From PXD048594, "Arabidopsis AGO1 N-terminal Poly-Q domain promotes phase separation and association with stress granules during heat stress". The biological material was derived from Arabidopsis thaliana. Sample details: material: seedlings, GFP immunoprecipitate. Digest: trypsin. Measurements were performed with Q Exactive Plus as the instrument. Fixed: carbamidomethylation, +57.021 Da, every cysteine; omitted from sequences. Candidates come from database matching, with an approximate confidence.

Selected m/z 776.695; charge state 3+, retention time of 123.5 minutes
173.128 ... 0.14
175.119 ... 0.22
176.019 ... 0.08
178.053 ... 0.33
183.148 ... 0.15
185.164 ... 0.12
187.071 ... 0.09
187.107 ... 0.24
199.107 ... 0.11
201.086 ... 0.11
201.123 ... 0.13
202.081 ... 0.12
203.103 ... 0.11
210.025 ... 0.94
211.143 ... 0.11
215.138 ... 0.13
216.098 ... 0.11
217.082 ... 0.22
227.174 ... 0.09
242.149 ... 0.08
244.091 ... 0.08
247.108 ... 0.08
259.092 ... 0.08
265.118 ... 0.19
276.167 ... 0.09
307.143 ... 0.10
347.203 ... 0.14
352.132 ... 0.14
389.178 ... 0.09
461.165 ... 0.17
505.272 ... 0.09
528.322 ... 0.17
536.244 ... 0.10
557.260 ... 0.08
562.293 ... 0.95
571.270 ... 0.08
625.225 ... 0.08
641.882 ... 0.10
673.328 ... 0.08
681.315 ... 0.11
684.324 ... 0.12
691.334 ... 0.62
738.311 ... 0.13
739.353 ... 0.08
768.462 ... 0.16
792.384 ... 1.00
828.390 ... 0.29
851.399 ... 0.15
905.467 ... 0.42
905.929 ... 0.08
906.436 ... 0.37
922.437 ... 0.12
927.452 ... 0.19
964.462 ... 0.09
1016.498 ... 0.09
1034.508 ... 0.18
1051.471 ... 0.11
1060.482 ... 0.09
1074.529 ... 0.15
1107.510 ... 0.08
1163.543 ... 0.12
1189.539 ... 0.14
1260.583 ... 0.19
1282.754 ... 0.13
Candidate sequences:
  MGYASDLLAENEELTEGSAATR, 99%
PTMs: none; Chemical formula: C96H154N26O39S; Calculated mass: 2327.0587 Da; Backbone bonds with an ion: 16 of 21; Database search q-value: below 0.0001; Observed mass: 2327.063 Da
Interpreted peaks:
* 175.119 = y1
* 187.071 = internal-EG
* 201.086 = internal-AE
* 215.138 = internal-LT
* 216.098 = internal-GSA
* 227.174 = internal-LL
* 244.091 = internal-EN
* 259.092 = internal-EE
* 276.167 = y2
* 347.203 = y3
* 352.132 = b3
* 505.272 = y5
* 562.293 = y6
* 625.225 = b6
* 673.328 = y7-18
* 691.334 = y7
* 738.311 = b7
* 792.384 = y8
* 851.399 = b8
* 905.467 = y9
* 922.437 = b9
* 1016.498 = y10-18
* 1034.508 = y10
* 1051.471 = b10
* 1163.543 = y11